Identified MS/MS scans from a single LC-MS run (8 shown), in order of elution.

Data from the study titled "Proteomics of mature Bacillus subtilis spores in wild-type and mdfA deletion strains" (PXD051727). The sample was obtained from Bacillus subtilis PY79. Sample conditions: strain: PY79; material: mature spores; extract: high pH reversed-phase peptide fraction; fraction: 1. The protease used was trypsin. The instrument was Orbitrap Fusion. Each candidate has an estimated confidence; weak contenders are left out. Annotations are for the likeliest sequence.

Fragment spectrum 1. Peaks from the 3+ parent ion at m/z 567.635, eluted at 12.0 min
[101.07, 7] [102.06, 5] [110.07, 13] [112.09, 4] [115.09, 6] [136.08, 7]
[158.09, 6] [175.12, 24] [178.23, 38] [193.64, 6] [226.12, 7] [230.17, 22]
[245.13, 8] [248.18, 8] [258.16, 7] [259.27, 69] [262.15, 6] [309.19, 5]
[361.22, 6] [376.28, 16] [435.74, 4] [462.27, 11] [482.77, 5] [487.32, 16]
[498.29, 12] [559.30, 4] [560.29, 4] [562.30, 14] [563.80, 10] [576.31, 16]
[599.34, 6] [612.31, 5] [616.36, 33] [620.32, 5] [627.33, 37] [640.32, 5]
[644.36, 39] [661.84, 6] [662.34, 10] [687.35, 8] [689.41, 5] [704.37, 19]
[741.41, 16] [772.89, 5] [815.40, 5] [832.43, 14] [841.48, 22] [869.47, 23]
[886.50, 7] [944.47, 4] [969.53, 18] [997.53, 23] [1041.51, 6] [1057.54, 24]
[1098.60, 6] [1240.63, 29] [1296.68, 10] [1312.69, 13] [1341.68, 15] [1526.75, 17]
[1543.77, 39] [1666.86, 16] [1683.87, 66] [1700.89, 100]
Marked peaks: y1+ at 175.12, y2+ at 262.15, y3+ at 361.22, y4+ at 462.27, y5+ at 576.31, y6+ at 704.37, y7+ at 832.43, y9+ at 1057.54, b1++ at 193.64, b2++ at 258.16, b3+ at 644.36, b4+ at 741.41, b5+ at 869.47, b6+ at 997.53, b8++ at 620.32, y1-NH3+ at 158.09, y2-NH3+ at 245.13, y6-NH3+ at 687.35, y7-NH3+ at 815.40, b2-NH3+ at 498.29, b3-NH3+ at 627.33, b9-H2O++ at 661.84, a2+ at 487.32, a3+ at 616.36, a5+ at 841.48, a6+ at 969.53, p+ at 1700.89, imm. Q at 101.07, imm. E at 102.06, imm. R-NH3 at 112.09, tag ion at 230.17
Plausible peptides: {"[TMT6plex]-REEPQQQNTVSR": "99%"}
Monoisotopic mass: 1699.8804 Da
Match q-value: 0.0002
Source protein: Cell division protein FtsZ (ftsZ, P17865)
Residues: 348-359
Order not fixed by the main ion series: none

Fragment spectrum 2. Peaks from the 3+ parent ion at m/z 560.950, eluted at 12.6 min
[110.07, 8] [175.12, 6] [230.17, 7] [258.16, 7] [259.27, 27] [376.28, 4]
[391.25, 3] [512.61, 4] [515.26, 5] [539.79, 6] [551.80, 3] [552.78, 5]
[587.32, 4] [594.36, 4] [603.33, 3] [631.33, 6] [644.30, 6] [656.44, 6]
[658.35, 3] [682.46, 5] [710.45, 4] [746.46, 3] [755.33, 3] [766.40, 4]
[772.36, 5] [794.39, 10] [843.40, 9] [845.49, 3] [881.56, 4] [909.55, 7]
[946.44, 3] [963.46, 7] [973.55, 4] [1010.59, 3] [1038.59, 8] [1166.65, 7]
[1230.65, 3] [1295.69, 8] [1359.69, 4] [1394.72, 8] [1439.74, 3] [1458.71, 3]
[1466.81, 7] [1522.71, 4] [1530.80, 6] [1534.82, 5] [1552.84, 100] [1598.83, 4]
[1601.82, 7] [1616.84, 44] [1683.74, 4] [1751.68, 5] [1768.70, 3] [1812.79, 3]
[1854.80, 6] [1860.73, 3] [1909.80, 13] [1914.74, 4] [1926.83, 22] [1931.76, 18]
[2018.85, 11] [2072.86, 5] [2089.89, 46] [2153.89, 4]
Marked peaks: y1+ at 175.12, b6+ at 845.49, b7+ at 973.55, b8++ at 551.80, b9+ at 1230.65, b10+ at 1359.69, y2-CH4SO+ at 258.16, y4-CH4SO+ at 515.26, y5-CH4SO+ at 644.30, y6-CH4SO+ at 772.36, y7-CH4SO+ at 843.40, b3-NH3+ at 587.32, b4-NH3+ at 658.35, b5-CH4SO+ at 710.45, b7-CH4SO+ at 909.55, b8-CH4SO+ at 1038.59, b9-CH4SO+ at 1166.65, b10-CH4SO+ at 1295.69, tag ion at 230.17
Plausible peptides: {"[TMT6plex]-RAM[Oxidation]AVAQEQEM[Oxidation]R": "90%"}
Monoisotopic mass: 1679.8286 Da
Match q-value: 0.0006
Source protein: Flotillin-like protein FloA (floA, P54466)
Residues: 255-266
Order not fixed by the main ion series: R1-A6

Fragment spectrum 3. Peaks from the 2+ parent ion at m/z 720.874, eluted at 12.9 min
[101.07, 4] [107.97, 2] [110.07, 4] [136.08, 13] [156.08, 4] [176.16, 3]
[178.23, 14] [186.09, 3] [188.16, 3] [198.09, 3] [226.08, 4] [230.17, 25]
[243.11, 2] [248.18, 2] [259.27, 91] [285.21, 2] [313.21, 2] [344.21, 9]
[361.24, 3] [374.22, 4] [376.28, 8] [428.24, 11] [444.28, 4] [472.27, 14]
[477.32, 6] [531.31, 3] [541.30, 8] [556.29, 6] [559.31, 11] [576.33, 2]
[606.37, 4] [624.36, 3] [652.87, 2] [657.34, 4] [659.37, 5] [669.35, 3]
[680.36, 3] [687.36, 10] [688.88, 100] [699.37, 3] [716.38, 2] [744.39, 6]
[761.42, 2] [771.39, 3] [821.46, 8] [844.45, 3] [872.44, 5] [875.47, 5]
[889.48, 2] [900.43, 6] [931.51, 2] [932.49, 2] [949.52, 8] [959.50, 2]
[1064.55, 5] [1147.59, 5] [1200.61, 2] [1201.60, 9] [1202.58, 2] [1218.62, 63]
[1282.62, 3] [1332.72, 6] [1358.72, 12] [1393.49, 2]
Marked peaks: y1+ at 376.28, y2+ at 477.32, y3+ at 606.37, y5+ at 821.46, y6+ at 949.52, y7+ at 1064.55, y6-H2O+ at 931.51, y6-NH3+ at 932.49, b2-CH4SO+ at 428.24, b3-CH4SO+ at 556.29, b4-CH4SO+ at 657.34, b5-CH4SO+ at 771.39, b6-CH4SO+ at 900.43, p-CH4SO++ at 688.88, imm. Q at 101.07, tag ion at 230.17
Plausible peptides: {"[TMT6plex]-M[Oxidation]DQTNETK[TMT6plex]": "90%"}
Monoisotopic mass: 1439.7332 Da
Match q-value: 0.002
Source protein: Transcriptional regulatory protein ResD (resD, P35163)
Residues: 1-8
Order not fixed by the main ion series: T4-N5

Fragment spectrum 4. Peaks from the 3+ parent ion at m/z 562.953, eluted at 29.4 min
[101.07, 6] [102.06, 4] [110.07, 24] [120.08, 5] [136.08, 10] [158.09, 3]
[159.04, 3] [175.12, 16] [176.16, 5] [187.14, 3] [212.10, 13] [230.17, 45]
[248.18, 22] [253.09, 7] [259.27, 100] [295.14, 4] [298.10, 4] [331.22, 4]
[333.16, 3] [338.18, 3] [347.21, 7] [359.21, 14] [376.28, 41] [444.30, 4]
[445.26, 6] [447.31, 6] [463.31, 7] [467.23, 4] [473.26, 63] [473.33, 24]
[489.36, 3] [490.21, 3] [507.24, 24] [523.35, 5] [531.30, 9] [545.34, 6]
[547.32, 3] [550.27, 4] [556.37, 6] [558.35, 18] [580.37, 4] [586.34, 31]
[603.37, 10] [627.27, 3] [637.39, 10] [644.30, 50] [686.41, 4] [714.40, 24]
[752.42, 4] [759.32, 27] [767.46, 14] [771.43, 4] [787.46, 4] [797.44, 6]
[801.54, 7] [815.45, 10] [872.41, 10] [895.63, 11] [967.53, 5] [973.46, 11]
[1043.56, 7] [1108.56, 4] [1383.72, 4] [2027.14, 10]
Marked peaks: y1+ at 175.12, y3+ at 347.21, y4+ at 507.24, y5+ at 644.30, y6+ at 759.32, y7+ at 872.41, y8+ at 973.46, b1+ at 359.21, b2+ at 473.26, b3+ at 586.34, b4+ at 714.40, b5+ at 815.45, b7+ at 1043.56, y1-NH3+ at 158.09, y4-NH3+ at 490.21, y5-NH3+ at 627.27, b5-H2O+ at 797.44, a1+ at 331.22, a2+ at 445.26, a3+ at 558.35, a4+ at 686.41, a5+ at 787.46, internal-DH at 253.09, internal-HC[Carbamidomethyl] at 298.10, internal-TIDH at 467.23, imm. Q at 101.07, imm. E at 102.06, imm. H at 110.07, tag ion at 230.17
Plausible peptides: {"[TMT6plex]-ENLQTIDHC[Carbamidomethyl]ATR": "99%"}
Monoisotopic mass: 1685.8358 Da
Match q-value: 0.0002
Source protein: PTS system N-acetylglucosamine-specific EIICB component (nagP, O34521)
Residues: 389-400
Order not fixed by the main ion series: A10-T11

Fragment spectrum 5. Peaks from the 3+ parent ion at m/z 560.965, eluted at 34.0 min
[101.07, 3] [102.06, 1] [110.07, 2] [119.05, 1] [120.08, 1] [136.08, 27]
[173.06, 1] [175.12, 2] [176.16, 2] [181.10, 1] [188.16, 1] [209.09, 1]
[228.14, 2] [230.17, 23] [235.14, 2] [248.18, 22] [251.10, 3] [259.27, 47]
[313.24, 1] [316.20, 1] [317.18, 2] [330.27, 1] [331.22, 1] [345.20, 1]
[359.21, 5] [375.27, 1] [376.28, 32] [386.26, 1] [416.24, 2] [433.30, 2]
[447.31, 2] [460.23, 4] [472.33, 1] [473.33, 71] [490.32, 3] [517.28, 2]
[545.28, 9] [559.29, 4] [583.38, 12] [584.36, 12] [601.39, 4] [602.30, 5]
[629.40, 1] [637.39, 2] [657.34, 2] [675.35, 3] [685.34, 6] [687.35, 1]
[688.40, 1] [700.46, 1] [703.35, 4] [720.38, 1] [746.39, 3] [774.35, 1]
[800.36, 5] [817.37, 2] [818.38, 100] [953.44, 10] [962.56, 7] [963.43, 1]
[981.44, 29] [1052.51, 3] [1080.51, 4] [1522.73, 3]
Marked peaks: y1+ at 376.28, y2+ at 473.33, y3+ at 601.39, y4+ at 700.46, b1+ at 359.21, b2+ at 416.24, b3+ at 545.28, b4+ at 602.30, b5+ at 703.35, b6+ at 818.38, b7+ at 981.44, b8+ at 1080.51, y3-H2O+ at 583.38, y3-NH3+ at 584.36, b5-H2O+ at 685.34, b6-H2O+ at 800.36, b7-H2O+ at 963.43, a1+ at 331.22, a3+ at 517.28, a5+ at 675.35, a7+ at 953.44, a8+ at 1052.51, internal-VQ at 228.14, imm. Q at 101.07, imm. E at 102.06, imm. Y at 136.08, tag ion at 230.17
Plausible peptides: {"[TMT6plex]-EGEGTDYVQPK[TMT6plex]": "99%"}
Monoisotopic mass: 1679.8772 Da
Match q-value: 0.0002
Source protein: Penicillin-binding protein 1F (pbpF, P38050)
Residues: 700-710
Order not fixed by the main ion series: none

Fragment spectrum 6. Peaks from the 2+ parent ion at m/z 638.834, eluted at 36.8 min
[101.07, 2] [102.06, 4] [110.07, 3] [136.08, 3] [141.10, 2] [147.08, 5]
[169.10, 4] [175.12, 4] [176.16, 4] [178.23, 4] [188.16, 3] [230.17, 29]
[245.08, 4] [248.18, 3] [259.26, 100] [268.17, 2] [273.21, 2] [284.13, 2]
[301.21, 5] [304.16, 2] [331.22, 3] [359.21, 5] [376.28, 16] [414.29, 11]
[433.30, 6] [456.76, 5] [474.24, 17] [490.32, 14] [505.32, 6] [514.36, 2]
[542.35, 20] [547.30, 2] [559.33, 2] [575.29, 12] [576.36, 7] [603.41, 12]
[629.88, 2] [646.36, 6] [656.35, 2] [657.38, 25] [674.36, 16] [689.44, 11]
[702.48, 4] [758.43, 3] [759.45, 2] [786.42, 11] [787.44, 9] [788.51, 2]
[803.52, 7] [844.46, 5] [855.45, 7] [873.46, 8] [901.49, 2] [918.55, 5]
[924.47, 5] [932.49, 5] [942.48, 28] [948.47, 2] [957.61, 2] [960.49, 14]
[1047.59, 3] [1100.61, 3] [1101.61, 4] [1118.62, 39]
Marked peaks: y2+ at 147.08, b1+ at 301.21, b2+ at 414.29, b3+ at 542.35, b4+ at 657.38, b5+ at 786.42, b6+ at 873.46, b7+ at 960.49, b6-H2O+ at 855.45, b7-H2O+ at 942.48, a1+ at 273.21, a3+ at 514.36, a5+ at 758.43, a7+ at 932.49, imm. Q at 101.07, imm. E at 102.06, tag ion at 230.17
Plausible peptides: {"[TMT6plex]-ALQDESSVAGA": "99%"}
Monoisotopic mass: 1275.6510 Da
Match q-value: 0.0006
Source protein: Alanine dehydrogenase (ald, Q08352)
Residues: 368-378
Order not fixed by the main ion series: V8-A9, G10-A11
Further peaks fit a co-eluting peptide: [TMT6plex]-EDTVIGGK[TMT6plex] [z=2] - y1+ at 376.28, y2+ at 433.30, b2+ at 474.24, y3+ at 490.32, b3+ at 575.29, y4+ at 603.41, b4+ at 674.36, y5+ at 702.48, b5+ at 787.44, y6+ at 803.52, b7+ at 901.49, y7+ at 918.55

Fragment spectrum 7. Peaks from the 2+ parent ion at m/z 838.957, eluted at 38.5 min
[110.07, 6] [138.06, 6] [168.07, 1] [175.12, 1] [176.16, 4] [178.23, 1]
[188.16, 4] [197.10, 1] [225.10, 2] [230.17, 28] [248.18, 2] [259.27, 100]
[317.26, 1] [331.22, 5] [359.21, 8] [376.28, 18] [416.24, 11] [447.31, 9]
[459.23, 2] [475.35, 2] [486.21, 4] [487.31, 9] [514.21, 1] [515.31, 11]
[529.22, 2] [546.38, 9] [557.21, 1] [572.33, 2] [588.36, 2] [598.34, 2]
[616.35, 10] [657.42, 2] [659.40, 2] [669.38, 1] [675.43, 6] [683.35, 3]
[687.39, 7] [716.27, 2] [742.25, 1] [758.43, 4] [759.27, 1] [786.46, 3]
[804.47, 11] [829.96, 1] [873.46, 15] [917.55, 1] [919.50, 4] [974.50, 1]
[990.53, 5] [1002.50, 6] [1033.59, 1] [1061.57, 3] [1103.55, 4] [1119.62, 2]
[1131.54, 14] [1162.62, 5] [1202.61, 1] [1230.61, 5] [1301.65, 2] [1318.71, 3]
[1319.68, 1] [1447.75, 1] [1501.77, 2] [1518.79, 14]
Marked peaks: y1+ at 376.28, y2+ at 447.31, y3+ at 546.38, y4+ at 675.43, y5+ at 804.47, y6+ at 919.50, y7+ at 990.53, y8+ at 1061.57, y9+ at 1162.62, y11+ at 1318.71, b1+ at 359.21, b2+ at 416.24, b3+ at 515.31, b4+ at 616.35, b5+ at 687.39, b6+ at 758.43, b7+ at 873.46, b8+ at 1002.50, b9+ at 1131.54, b10+ at 1230.61, b11+ at 1301.65, y4-H2O+ at 657.42, y5-H2O+ at 786.46, b4-H2O+ at 598.34, b5-H2O+ at 669.38, a1+ at 331.22, a3+ at 487.31, a4+ at 588.36, a5+ at 659.40, a8+ at 974.50, a9+ at 1103.55, a10+ at 1202.61, p-H2O++ at 829.96, tag ion at 230.17
Plausible peptides: {"[TMT6plex]-EGVTAADEEVAK[TMT6plex]": "99%"}
Monoisotopic mass: 1675.9034 Da
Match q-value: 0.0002
Source protein: GTPase Der (der, P50743)
Residues: 94-105
Order not fixed by the main ion series: none

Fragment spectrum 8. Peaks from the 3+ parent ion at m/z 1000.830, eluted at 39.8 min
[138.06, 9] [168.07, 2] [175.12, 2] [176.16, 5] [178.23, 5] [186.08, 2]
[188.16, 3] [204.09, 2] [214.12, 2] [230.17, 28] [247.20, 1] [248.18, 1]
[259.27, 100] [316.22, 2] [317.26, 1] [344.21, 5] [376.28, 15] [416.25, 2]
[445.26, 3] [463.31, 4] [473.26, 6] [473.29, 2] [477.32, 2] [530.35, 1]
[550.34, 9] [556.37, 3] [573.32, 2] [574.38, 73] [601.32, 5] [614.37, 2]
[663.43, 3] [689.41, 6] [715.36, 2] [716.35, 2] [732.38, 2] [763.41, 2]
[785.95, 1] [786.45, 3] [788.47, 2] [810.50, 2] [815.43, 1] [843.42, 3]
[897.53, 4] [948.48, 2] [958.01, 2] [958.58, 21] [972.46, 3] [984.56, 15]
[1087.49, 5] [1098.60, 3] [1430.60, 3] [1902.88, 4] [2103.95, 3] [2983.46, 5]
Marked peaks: y1+ at 376.28, y2+ at 463.31, y3+ at 550.34, y4+ at 663.43, y5+ at 810.50, y6+ at 897.53, y8+ at 1098.60, y10++ at 785.95, b1+ at 344.21, b2+ at 473.26, b3+ at 601.32, b4+ at 715.36, b5+ at 843.42, b6+ at 972.46, b7+ at 1087.49, b10+ at 1430.60, b12+ at 1902.88, b14+ at 2103.95, a1+ at 316.22, a2+ at 445.26, a3+ at 573.32, a5+ at 815.43, tag ion at 230.17
Plausible peptides: {"[TMT6plex]-NEQNQEDNNDK[TMT6plex]DSNSFISSK[TMT6plex]": "99%"}
Monoisotopic mass: 2999.4677 Da
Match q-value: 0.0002
Source protein: Spore coat protein B (cotB, P07789)
Residues: 236-255
Order not fixed by the main ion series: N8-D10, K11-D12, S13-N14